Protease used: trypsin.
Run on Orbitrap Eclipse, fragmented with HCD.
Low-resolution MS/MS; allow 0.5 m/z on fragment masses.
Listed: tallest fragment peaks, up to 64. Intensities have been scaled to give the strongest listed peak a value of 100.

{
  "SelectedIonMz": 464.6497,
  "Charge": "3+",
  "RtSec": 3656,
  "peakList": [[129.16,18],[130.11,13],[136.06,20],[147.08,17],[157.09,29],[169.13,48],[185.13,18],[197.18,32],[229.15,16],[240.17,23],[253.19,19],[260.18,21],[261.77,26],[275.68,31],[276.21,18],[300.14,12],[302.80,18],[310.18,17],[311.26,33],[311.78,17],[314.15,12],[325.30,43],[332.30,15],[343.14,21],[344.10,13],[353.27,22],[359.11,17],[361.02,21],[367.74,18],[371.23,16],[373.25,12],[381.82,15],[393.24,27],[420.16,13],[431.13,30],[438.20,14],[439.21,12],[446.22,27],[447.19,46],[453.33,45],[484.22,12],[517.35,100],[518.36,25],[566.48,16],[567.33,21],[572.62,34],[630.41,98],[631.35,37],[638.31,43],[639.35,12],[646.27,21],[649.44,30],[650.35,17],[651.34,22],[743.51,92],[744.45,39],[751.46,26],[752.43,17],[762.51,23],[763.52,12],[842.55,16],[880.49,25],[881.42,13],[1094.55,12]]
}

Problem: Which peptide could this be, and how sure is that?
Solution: KKPVPVLLGSLLK
Chance of being right: 99%

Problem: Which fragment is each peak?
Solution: 147.08 = y1 | 260.18 = y2 | 373.25 = y3 | 517.35 = y5 | 630.41 = y6 | 743.51 = y7 | 842.55 = y8 | 453.33 = b4 | 275.68 = b5(2+) | 649.44 = b6 | 325.30 = b6(2+) | 762.51 = b7 | 381.82 = b7(2+) | 438.20 = b8(2+) | 567.33 = b11(2+) | 240.17 = b2-NH3 | 229.15 = a2 | 129.16 = b2(2+) or y1-H2O | 518.36 = y5 M+1 | 631.35 = y6 M+1 | 744.45 = y7 M+1 | 763.52 = b7 M+1